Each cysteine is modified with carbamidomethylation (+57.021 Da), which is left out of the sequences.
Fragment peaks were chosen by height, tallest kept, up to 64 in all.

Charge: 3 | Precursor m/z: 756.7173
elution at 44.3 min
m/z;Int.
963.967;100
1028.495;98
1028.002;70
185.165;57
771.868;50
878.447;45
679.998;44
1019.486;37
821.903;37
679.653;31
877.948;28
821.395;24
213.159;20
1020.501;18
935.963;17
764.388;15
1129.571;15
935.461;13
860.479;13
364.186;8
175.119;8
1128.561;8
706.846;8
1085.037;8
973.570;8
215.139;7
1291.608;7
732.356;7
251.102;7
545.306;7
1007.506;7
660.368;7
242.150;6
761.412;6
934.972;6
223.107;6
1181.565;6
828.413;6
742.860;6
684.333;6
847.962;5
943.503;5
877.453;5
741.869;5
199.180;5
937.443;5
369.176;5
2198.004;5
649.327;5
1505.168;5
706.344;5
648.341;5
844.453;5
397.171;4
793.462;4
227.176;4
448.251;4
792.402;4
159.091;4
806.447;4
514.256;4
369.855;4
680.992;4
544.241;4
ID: VLQGDLVMNVYRDGAWGAFR picked at isotope +1 (high, 85%); VLQ[+0.9840]GDLVMNVYRDGAWGAFR (very low, 5%)
Mods: none
Molecular formula: C102H155N29O28S
Calculated monoisotopic mass: 2266.1317 Da
Matched intensity: 66%
Protein: Fatty acid synthase (FASN, P49327)
Residues: 1496-1515
Order not fixed by the main ion series: V1-L2, V10-D13, G14-F19
Fragment assignments (best match):
963.967 → y17++
1028.495 → y18++ isotope
1028.002 → y18++
185.165 → a2
771.868 → y13++
878.447 → y15++ isotope
1019.486 → y18-NH3++
821.903 → y14++ isotope
877.948 → y15++
821.395 → y14++
213.159 → b2
935.963 → y16++ isotope
764.388 → y7
935.461 → y16++
175.119 → y1
706.846 → y12++ isotope
242.150 → internal-LQ
1181.565 → y10-NH3
649.327 → y11++
706.344 → y12++
159.091 → imm. W

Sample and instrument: The sample was prepared from Homo sapiens. The sample: run type: fraction series; strain: Hep3B; material: cells; health: hepatocellular carcinoma; method: Q Exactive, data-dependent LC-MS/MS; fraction: fraction 18. Fragmentation | HCD.